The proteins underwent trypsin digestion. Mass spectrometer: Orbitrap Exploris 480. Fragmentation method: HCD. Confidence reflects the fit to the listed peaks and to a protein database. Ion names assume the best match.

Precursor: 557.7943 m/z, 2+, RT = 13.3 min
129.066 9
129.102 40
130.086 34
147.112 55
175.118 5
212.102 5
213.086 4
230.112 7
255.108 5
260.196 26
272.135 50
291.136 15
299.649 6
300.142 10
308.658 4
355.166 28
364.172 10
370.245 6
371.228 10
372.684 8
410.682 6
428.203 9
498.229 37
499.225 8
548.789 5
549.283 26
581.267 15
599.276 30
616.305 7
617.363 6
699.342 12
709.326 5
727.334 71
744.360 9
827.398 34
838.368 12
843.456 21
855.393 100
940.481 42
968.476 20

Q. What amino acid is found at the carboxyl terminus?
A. The residue is lysine (K).

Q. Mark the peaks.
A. 147.112 -> y1 +K; 260.196 -> y2 +I; 617.363 -> y5 +TQQ; 843.456 -> y7 +PE; 272.135 -> b2 +RD; 498.229 -> b4 +PE; 599.276 -> b5 +T; 300.142 -> b5^2; 727.334 -> b6 +Q; 364.172 -> b6^2; 855.393 -> b7 +Q; 428.203 -> b7^2; 968.476 -> b8 +I; 129.102 -> y1-H2O; 130.086 -> y1-NH3; 370.245 -> y3-H2O; 371.228 -> y3-NH3; 255.108 -> b2-NH3; 581.267 -> b5-H2O; 291.136 -> b5-H2O^2; 709.326 -> b6-H2O; 355.166 -> b6-H2O^2; 838.368 -> b7-NH3; 699.342 -> a6; 827.398 -> a7; 940.481 -> a8; 548.789 -> parent-H2O^2; 549.283 -> parent-NH3^2; 212.102 -> int TQ-H2O; 213.086 -> int DP; 230.112 -> int TQ

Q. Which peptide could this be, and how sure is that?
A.
  RDPETQQIK, 99%

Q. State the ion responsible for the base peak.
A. The ion b7 gives the peak at m/z 855.393; it corresponds to the first 7 residues (RDPETQQ), charge 1+.

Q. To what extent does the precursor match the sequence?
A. The mass error is -3.4 ppm, as the calculated m/z is 557.7962.

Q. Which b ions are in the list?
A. b2, b4, b5, b6, b7 and b8.